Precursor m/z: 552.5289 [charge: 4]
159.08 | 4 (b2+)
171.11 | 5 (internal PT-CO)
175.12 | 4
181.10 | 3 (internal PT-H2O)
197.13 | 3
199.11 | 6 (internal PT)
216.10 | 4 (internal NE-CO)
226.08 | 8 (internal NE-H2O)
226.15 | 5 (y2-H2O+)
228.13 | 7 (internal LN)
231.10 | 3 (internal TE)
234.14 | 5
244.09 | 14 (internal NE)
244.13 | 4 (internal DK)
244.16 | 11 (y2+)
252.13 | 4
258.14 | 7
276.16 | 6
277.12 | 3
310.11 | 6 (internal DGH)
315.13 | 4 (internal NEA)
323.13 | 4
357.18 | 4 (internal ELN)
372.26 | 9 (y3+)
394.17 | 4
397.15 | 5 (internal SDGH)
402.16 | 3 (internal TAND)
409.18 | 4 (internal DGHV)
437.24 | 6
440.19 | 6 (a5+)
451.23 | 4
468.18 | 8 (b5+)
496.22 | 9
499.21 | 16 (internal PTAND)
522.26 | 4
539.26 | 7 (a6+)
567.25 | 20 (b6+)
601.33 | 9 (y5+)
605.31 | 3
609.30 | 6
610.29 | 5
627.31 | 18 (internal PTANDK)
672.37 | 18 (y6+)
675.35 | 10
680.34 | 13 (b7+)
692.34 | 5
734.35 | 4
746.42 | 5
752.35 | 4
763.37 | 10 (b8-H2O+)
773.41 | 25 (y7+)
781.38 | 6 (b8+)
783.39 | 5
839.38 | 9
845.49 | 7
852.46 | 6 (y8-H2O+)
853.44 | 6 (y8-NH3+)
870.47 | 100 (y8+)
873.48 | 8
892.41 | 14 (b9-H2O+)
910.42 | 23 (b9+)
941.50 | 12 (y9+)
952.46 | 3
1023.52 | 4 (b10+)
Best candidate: ASDGHVLTELNEAPTANDKPK (99%)
Monoisotopic mass: 2206.0866 Da
Error: -0.0 ppm
Intensity explained: 76%
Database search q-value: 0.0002
Residues the ladder does not order: A1-S2, D3-H5, N11-E12, N17-D18, P20-K21

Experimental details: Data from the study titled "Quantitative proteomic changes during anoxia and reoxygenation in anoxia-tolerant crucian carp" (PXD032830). The sample: organism: Carassius carassius. The enzyme used for digestion was trypsin. The instrument used was Q Exactive.